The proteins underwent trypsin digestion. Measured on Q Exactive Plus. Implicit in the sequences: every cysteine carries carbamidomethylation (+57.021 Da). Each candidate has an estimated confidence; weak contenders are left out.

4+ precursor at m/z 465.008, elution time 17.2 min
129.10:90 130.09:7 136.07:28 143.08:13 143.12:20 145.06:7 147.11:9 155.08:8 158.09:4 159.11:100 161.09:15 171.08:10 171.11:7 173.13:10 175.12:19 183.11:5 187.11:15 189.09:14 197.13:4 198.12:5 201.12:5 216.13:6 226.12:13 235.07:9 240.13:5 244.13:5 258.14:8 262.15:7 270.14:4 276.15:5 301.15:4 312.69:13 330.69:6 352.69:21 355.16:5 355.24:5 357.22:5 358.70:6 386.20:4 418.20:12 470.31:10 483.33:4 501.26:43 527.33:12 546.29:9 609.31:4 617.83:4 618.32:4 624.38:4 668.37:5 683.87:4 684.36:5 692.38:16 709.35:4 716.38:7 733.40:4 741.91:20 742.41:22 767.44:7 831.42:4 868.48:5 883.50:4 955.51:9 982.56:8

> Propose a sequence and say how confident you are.
SVSTVVRPVTDSKPQEK
Probability: 99%
Alternative assignments: none

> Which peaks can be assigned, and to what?
y1-H2O	129.10
y1-NH3	130.09
y1	147.11
a2	159.11
b2	187.11
y2-H2O	258.14
y2	276.15
int VVR	355.24
y6++	358.70
y3-H2O	386.20
y4	501.26
y12++	692.38
y6	716.38
y13-NH3++	733.40
y13++	741.91
y13++ 13C	742.41
y7	831.42

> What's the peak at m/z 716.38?
The peak at m/z 716.38 comes from y6, that is, the last 6 residues (SKPQEK), charge 1+.

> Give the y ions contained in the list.
y1, y2, y4, y6, y7, y12 and y13.

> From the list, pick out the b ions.
b2.

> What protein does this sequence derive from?
5'-3' exonuclease domain-containing protein (PTTT1_LOCUS648, A0A8J9SLR6), residues 40 to 56.